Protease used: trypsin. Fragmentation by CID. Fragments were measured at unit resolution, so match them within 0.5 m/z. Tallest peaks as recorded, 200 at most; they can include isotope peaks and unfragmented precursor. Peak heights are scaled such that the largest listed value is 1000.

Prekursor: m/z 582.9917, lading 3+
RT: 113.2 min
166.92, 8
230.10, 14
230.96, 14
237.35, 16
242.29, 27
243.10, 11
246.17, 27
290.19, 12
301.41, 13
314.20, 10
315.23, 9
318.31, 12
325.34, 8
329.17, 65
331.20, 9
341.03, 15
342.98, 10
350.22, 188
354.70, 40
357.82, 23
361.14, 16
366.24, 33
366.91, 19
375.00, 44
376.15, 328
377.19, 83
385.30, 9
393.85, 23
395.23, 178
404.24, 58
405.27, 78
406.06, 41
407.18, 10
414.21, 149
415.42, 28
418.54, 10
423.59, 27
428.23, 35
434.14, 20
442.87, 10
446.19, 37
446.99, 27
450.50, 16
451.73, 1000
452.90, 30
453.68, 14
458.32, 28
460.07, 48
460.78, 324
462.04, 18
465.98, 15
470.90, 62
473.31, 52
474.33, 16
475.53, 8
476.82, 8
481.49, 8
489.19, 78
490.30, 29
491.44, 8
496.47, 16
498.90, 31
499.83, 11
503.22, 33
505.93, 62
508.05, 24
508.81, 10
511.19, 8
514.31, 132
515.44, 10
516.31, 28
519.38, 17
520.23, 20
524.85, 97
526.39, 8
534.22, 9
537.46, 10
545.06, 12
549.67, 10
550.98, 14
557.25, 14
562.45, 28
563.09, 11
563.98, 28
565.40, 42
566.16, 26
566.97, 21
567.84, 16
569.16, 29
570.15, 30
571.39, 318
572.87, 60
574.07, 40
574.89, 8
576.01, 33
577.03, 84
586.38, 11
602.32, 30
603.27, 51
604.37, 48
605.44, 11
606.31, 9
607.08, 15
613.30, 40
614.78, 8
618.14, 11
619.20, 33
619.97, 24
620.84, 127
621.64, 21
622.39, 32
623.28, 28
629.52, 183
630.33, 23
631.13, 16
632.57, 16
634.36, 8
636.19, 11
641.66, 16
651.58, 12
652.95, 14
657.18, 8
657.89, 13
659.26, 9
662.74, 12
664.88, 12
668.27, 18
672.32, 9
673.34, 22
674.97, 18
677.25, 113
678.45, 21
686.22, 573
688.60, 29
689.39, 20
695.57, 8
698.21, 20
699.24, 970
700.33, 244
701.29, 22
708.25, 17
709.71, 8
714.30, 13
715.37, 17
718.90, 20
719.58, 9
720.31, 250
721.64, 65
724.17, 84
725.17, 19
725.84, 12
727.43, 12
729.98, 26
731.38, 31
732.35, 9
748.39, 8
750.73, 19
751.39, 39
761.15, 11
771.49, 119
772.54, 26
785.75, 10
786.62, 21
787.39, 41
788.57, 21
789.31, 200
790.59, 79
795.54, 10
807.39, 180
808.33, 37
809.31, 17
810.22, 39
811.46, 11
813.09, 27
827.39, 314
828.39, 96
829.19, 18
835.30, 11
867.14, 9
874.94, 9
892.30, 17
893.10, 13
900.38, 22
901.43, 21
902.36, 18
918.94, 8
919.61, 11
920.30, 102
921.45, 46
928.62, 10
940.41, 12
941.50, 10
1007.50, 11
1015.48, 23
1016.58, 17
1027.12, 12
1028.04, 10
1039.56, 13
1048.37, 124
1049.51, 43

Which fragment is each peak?
246.17 [y2], 375.00 [y3], 503.22 [y4], 602.32 [y5], 699.24 [y6], 350.22 [y6 2+], 827.39 [y7], 414.21 [y7 2+], 514.31 [y9 2+], 458.32 [b2], 720.31 [b4], 807.39 [b5], 920.30 [b6], 460.78 [b6 2+], 1048.37 [b7], 524.85 [b7 2+], 789.31 [b5-H2O], 451.73 [b6-H2O 2+], 577.03 [parent-H2O 3+], 700.33 [y6 isotope], 808.33 [b5 isotope], 828.39 [y7 isotope], 921.45 [b6 isotope], 1049.51 [b7 isotope]

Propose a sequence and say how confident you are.
[TMT6plex]-DLYVSIQPVQEAR, 0.99

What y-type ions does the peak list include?
y2, y3, y4, y5, y6, y7 and y9.

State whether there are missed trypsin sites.
Count: 0.